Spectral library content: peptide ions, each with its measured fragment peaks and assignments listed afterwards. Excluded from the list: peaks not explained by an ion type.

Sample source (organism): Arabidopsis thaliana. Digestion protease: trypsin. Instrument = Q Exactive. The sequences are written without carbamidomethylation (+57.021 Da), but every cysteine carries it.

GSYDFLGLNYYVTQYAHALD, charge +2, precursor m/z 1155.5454
405.138 5 "b4-H2O" / 426.163 3 "int. YDF" / 455.220 16 "y4" /
526.269 8 "y5" / 542.225 6 "a5" / 570.223 6 "b5" /
672.311 6 "y11²⁺" / 689.326 5 "y6" / 799.372 8 "y7-H2O" /
817.379 4 "y7" / 835.403 7 "b8-H2O" / 918.433 22 "y8" /
1017.484 5 "y9" / 1343.630 18 "y11" / 1457.663 40 "y12" /
1627.782 100 "y14"
Chance of being right: 99%

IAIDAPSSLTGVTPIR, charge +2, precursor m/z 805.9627
300.155 8 "int. AID" / 564.327 5 "y11²⁺" / 856.531 4 "y8" /
943.562 5 "y9" / 1030.593 8 "y10" / 1127.647 100 "y11" /
1198.686 18 "y12" / 1313.711 33 "y13"
Chance of being right: 99%